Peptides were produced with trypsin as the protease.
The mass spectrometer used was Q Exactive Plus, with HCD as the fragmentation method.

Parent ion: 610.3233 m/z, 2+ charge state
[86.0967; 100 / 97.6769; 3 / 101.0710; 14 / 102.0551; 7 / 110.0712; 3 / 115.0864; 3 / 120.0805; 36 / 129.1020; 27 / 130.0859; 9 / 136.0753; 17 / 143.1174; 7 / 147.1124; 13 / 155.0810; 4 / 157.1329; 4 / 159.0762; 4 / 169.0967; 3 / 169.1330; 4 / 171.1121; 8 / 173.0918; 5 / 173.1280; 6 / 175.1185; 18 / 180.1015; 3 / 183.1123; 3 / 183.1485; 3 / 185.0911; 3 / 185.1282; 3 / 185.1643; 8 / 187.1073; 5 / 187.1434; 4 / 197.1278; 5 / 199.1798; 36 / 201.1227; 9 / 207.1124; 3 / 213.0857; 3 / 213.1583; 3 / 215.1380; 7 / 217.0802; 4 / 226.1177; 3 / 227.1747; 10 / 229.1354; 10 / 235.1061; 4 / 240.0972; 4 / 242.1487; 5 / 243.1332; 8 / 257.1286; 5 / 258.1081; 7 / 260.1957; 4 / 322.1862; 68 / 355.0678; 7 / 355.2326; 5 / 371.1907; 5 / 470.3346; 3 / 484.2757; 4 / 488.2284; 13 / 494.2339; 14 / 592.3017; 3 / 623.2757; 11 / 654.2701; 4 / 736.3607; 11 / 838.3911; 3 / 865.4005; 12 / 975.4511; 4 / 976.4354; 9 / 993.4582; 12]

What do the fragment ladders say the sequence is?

The precursor at m/z 610.3233, charge 2+, has a neutral mass of 1218.632 Da.

y series, read from the C-terminus, starting from water plus a proton (19.018):
y1 175.1185: +156.1007 = R
y2 322.1862: +147.0677 = F
y4 494.2339: +172.0477 = a gap that may be D + G (this step gives no order)
y5 623.2757: +129.0418 = E
y6 736.3607: +113.0850 = L/I
y7 865.4005: +129.0398 = E
y8 993.4582: +128.0577 = Q
Remaining mass between the last y ion and MH+: 226.18 = tentatively L/I + L/I

b ions in order from the N-terminus, measured from a proton (1.007):
b2 227.1747: +226.1674 = tentatively L/I + L/I
b3 355.2326: +128.0579 = Q
b4 484.2757: +129.0431 = E

Sequence with mass gaps: [gap 226.1674]QELE[gap 172.0477]FR. L = Leu or Ile.

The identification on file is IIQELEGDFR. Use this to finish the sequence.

226.1674 = II (calculated 226.168)
172.0477 = GD (calculated 172.048)
Whole peptide: calculated 1218.624 Da, measured 1218.632.

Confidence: fairly confident, 90%
Ion assignments:
86.0967 imm(L/I)
101.0710 imm(Q)
102.0551 imm(E)
120.0805 imm(F)
175.1185 y1
199.1798 a2
215.1380 int. EL-28
227.1747 b2
240.0972 int. QE-18
242.1487 int. IQ
243.1332 int. EL
258.1081 int. QE
322.1862 y2
355.2326 b3
371.1907 int. IQE
484.2757 b4
488.2284 y8-18(2+)
494.2339 y4
623.2757 y5
736.3607 y6
865.4005 y7
975.4511 y8-18
976.4354 y8-17
993.4582 y8